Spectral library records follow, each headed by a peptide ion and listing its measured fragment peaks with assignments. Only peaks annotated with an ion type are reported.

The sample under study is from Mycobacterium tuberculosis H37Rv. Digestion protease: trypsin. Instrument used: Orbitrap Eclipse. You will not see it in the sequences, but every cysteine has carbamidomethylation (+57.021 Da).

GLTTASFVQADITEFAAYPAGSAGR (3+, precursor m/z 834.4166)
120.080,173 F immonium;136.075,81 Y immonium;143.117,29 a_2+;175.118,28 y_1+;
219.111,25 internal FA;228.134,28 internal VQ;231.097,24 internal TE;272.161,29 b_3+;
290.149,21 internal FAA;308.164,149 y_7++;315.130,35 internal QAD;355.197,39 b_4-H2O+;
389.695,31 y_8++;390.202,26 y_4+;414.199,23 internal VQAD;426.234,53 b_5-H2O+;
444.244,49 b_5+;447.231,82 y_5+;513.259,21 b_6-H2O+;518.268,97 y_6+;
531.277,28 b_6+;597.310,22 y_7-H2O+;598.299,43 y_7-NH3+;615.321,999 y_7+;
660.330,41 b_7-H2O+;678.344,35 b_7+;759.400,47 b_8-H2O+;777.411,45 b_8+;
778.386,368 y_8+;849.422,370 y_9+;905.459,33 b_9+;920.459,202 y_10+;
976.503,28 b_10+;1067.527,150 y_11+;1073.525,22 b_11-H2O+;1091.540,56 b_11+;
1186.628,37 b_12-H2O+;1196.573,65 y_12+;1204.625,26 b_12+;1287.666,23 b_13-H2O+;
1297.619,60 y_13+;1416.694,26 b_14-H2O+;1434.711,21 b_14+;1435.704,22 b_14+ 13C
Confidence: near certain

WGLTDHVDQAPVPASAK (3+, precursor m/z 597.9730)
110.071,90 H immonium;129.102,155 y_1-H2O+;159.092,415 W immonium;201.124,85 y_2-NH3+;
218.151,96 y_2+;256.129,102 internal PAS;305.182,135 y_3+;327.167,84 internal PASA;
335.201,93 y_7++;473.274,999 y_5+;572.346,90 y_6+;669.394,586 y_7+;
740.432,131 y_8+;803.415,276 y_16++;983.508,217 y_10+;1035.461,148 b_9-NH3+;
1106.495,144 b_10-NH3+
Confidence: near certain